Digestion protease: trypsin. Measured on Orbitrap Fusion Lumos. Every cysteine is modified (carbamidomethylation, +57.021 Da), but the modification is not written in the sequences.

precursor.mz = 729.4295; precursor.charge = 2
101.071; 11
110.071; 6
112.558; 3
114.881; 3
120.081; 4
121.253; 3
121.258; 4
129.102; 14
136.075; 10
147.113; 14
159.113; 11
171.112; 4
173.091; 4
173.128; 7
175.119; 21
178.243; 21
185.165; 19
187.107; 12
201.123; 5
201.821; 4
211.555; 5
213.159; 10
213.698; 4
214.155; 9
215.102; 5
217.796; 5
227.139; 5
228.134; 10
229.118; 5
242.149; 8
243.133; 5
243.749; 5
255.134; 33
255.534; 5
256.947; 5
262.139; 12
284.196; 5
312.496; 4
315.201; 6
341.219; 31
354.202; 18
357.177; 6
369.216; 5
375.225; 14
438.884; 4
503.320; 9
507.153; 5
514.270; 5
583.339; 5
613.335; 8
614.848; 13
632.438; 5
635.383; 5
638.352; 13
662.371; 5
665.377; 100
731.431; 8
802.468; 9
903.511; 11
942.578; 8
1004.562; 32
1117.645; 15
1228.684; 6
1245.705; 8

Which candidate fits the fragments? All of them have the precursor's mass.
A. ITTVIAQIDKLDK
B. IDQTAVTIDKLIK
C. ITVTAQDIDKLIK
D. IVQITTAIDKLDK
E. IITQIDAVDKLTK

Choice D, IVQITTAIDKLDK. Matched b and y ions by option: 5 for A, 3 for B, 1 for C, 12 for D and 1 for E.

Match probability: 99%
Peaks accounted for:
Imm-Q 101.071
y1-H2O 129.102
y1 147.113
a2 185.165
b2 213.159
y2 262.139
b3 341.219
y3 375.225
y4 503.320
y11-NH3^2 614.848
y6 731.431
y7 802.468
y8 903.511
y9 1004.562
y10 1117.645
y11-NH3 1228.684
y11 1245.705